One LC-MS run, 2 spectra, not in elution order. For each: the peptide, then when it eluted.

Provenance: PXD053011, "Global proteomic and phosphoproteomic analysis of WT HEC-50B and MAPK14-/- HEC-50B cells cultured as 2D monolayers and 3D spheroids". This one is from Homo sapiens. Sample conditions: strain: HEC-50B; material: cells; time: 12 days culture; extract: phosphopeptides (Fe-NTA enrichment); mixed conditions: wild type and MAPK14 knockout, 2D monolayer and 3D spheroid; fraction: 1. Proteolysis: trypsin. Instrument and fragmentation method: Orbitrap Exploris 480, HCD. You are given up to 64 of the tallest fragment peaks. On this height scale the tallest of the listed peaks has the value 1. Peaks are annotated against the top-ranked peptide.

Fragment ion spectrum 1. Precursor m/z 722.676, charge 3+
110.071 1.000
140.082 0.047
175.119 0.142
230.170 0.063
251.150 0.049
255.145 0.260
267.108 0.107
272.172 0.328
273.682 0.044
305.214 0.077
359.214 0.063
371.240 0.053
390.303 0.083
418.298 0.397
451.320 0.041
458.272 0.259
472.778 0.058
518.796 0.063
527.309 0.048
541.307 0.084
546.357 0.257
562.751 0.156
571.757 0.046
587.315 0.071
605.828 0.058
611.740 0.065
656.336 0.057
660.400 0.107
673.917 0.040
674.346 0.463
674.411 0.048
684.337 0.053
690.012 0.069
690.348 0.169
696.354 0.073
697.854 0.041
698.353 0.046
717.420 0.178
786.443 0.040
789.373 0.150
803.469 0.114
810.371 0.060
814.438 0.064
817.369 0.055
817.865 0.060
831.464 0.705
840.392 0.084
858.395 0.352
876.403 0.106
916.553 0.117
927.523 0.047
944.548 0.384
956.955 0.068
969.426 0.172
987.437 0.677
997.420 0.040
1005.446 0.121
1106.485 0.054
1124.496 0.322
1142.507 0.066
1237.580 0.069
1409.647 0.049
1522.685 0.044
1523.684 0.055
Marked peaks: y1 at 175.12, y2 at 272.17, y3 at 371.24, y4 at 458.27, y5 at 587.32, y6 at 674.35, y7 at 789.37, y10(2+) at 611.74, b1 at 418.30, b2 at 546.36, b3 at 660.40, b4 at 717.42, b5 at 831.46, b6 at 944.55, b7(2+) at 541.31, b8(2+) at 605.83, y2-17 at 255.15, y6-18 at 656.34, y8-98 at 858.40, y9-98 at 987.44, y10-98 at 1124.50, y10-98(2+) at 562.75, y11-98 at 1237.58, y14-98 at 1522.69, b5-17 at 814.44, b6-17 at 927.52, b10-98(2+) at 697.85, a1 at 390.30, a5 at 803.47, a6 at 916.55, precursor-98(3+) at 690.01, int(LH) at 251.15, int(HE) at 267.11, imm(H) at 110.07, cleaved tag at 305.21, precursor-98(3+) iso1 at 690.35, b10-98(2+) iso1 at 698.35, y14-98 iso1 at 1523.68
Possible sequences: {"(+304.21)-IQNGNLHES(+79.97)DSESVPR": "99%"}
Elution time: 38.7 minutes

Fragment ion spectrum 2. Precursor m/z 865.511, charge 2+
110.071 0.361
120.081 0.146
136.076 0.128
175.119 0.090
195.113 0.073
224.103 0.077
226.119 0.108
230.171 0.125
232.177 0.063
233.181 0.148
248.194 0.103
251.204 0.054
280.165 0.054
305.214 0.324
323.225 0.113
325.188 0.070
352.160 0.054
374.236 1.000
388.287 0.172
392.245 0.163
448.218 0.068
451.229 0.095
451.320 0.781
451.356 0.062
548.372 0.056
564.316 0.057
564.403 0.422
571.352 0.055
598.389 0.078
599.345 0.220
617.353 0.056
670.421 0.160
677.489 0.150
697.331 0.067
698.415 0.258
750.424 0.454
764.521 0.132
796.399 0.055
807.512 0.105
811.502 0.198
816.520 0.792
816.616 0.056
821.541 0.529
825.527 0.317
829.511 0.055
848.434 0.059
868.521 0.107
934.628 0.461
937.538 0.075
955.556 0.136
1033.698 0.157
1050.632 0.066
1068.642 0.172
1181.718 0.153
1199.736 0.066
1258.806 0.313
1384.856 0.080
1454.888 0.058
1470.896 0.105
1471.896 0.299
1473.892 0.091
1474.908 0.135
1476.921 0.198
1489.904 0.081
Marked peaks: y1 at 451.32, y2 at 564.40, y3 at 677.49, y4 at 764.52, y5 at 821.54, y6 at 934.63, y7 at 1033.70, y9 at 1258.81, b3 at 697.33, b4 at 796.40, b3-98 at 599.35, b4-98 at 698.42, b5-98 at 811.50, b6-98 at 868.52, b7-98 at 955.56, b8-98 at 1068.64, b9-98 at 1181.72, precursor-98(2+) at 816.52, int(PQ) at 226.12, int(PQV) at 325.19, cleaved tag at 305.21
Possible sequences: {"(+304.21)-S(+79.97)PQVLGSILK(+304.21)": "99%"}
Elution time: 71.0 minutes